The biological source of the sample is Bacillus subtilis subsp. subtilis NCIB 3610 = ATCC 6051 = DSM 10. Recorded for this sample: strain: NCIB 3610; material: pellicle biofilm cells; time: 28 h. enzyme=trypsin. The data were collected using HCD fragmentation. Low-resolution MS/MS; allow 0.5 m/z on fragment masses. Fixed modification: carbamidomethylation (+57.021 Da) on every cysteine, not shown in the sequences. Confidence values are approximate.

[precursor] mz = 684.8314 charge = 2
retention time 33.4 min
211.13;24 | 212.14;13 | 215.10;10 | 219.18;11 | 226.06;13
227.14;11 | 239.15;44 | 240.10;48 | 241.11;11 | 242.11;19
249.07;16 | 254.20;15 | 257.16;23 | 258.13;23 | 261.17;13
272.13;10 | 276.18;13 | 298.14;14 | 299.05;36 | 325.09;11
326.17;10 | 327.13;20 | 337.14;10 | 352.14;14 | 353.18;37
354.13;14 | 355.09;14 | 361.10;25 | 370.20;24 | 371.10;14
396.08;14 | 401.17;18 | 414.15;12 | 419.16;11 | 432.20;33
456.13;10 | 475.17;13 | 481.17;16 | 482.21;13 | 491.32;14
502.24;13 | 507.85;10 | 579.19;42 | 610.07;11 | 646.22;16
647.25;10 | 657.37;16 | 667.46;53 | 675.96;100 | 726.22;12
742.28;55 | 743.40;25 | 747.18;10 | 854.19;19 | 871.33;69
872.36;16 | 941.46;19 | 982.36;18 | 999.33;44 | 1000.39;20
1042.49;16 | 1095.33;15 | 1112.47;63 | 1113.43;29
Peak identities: 361.10: y3 +GER; 432.20: y4 +A; 579.19: y5 +F; 742.28: y6 +Y; 871.33: y7 +E; 999.33: y8 +Q; 1112.47: y9 +L; 257.16: b2 +QQ; 370.20: b3 +L; 414.15: y4-H2O; 982.36: y8-NH3; 239.15: b2-H2O; 240.10: b2-NH3; 352.14: b3-H2O; 353.18: b3-NH3; 481.17: b4-NH3; 675.96: parent-H2O 2+; 743.40: y6 13C; 872.36: y7 13C; 1000.39: y8 13C; 1113.43: y9 13C
Plausible peptides:
* QQLQEYFAGER 99%
Precursor error: +0.9 ppm
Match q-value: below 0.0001
Neutral mass: 1367.648 Da
Order not shown by the fragments: G9-R11